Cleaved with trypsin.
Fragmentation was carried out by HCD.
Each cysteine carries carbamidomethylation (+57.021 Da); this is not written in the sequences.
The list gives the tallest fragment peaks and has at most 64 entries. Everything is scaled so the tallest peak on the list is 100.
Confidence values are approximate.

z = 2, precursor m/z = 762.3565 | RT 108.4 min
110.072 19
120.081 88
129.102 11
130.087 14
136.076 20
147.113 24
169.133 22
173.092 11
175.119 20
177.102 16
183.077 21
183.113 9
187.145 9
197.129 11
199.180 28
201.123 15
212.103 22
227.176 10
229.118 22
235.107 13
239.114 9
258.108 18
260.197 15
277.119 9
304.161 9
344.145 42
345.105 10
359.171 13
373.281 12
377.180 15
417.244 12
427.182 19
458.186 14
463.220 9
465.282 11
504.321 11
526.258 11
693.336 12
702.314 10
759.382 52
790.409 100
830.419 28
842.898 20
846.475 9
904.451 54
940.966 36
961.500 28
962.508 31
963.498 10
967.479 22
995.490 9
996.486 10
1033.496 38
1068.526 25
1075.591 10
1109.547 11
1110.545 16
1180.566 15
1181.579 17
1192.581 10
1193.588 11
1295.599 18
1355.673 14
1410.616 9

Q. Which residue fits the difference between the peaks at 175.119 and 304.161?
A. The step is 129.042; glutamate (E) has residue mass 129.043 and matches it.

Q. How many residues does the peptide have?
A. Length: 12 residues.

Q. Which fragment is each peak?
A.
790.409	y6
120.081	imm. F
904.451	y7
344.145	b3
1033.496	y8
229.118	b2
175.119	y1
1295.599	y10
1181.579	y9 isotope
1180.566	y9
201.123	a2
359.171	NPF internal
417.244	y3
304.161	y2
1410.616	y11

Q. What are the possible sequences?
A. LDDFENPFEIER (prob. 99%)

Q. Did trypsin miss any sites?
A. The peptide contains none.

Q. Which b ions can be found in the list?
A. b2 and b3.

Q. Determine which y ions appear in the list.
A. y1, y2, y3, y6, y7, y8, y9, y10 and y11.

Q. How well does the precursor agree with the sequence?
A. The calculated value is m/z 762.3543, and the resulting error is +2.9 ppm.